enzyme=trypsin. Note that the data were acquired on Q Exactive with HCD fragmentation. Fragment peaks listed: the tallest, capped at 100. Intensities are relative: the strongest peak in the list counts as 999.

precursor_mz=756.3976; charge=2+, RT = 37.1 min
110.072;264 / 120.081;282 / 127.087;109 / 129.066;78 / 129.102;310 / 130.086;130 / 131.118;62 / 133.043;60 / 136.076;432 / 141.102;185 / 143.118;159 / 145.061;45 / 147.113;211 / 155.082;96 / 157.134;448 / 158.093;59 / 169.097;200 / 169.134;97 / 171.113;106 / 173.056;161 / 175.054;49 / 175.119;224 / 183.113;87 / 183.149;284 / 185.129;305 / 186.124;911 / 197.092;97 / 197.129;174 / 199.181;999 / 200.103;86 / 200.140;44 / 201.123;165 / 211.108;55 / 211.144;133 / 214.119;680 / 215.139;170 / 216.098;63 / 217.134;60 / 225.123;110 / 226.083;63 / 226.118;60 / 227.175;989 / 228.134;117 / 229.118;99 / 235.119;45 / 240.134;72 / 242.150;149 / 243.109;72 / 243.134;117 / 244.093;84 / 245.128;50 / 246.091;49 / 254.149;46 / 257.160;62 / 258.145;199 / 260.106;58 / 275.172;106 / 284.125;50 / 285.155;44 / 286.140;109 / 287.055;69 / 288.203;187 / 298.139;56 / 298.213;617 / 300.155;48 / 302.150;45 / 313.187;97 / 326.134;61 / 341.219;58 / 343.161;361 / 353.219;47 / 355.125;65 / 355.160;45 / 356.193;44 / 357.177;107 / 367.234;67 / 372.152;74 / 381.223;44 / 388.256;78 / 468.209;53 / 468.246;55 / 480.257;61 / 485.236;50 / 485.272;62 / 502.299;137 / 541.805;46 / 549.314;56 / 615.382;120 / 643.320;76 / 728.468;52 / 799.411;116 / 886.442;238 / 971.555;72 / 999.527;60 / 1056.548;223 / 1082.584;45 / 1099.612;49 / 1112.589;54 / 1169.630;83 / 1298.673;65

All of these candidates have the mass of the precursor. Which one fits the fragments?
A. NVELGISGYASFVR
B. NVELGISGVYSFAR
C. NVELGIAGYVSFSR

Answer B: NVELGISGVYSFAR.

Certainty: 99%
Assigned peaks:
175.12  y1
480.26  y4
643.32  y5
799.41  y7
886.44  y8
999.53  y9
1056.55  y10
1169.63  y11
1298.67  y12
214.12  b2
343.16  b3
158.09  y1-17
197.09  b2-17
326.13  b3-17
186.12  a2
240.13  internal-GIS-18
258.15  internal-GIS
300.16  internal-ELG
120.08  F immonium
136.08  Y immonium
Further peaks fit a co-eluting peptide: IIAIQNEILNLQK, charge 2, m/z 755.45; its peaks: y1 147.11, b2 227.18, y2 275.17, b3 298.21, y3 388.26, y4 502.30, y5 615.38, y6 728.47, y8 971.56, y9 1099.61